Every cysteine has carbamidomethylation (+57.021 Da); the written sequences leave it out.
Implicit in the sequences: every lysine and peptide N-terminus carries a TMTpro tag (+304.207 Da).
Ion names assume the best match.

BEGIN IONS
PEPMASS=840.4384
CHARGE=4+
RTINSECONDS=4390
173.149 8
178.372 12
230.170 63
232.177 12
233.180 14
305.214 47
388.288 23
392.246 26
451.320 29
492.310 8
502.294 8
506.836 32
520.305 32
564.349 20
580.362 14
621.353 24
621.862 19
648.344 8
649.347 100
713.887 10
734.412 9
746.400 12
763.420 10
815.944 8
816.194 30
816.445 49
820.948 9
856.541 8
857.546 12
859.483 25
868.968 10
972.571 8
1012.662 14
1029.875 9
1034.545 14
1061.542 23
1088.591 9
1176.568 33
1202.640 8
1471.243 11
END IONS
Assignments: b3 = 649.347, whole tag = 305.214, y3++ = 506.836, b2 = 520.305, y1 = 451.320, b1 = 392.246, b5 = 859.483, a3 = 621.353, y4++ = 564.349, y5++ = 621.862, y3 = 1012.662, y2 = 580.362, b4 = 746.400, y8-H3PO4++ = 763.420, y7-H3PO4++ = 713.887, a2 = 492.310, b2-H2O = 502.294, p-H3PO4++++ = 815.944
Peptide call: SQEPISNDQKVS(ph)DDDKEK
Reliability: 90%
Chemical formula: C115[13C]28H237N28[15N]8O52P
Error: -6.0 ppm
Matched intensity: 53%
Backbone bonds with an ion: 10 of 17
Taxon: Mus musculus
Residues whose order the peaks leave open: S6-D13

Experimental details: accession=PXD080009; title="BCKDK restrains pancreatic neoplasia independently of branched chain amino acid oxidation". In terms of species, the sample is from Mus musculus. Digestion was done with trypsin. Instrument: Orbitrap Fusion Lumos, HCD.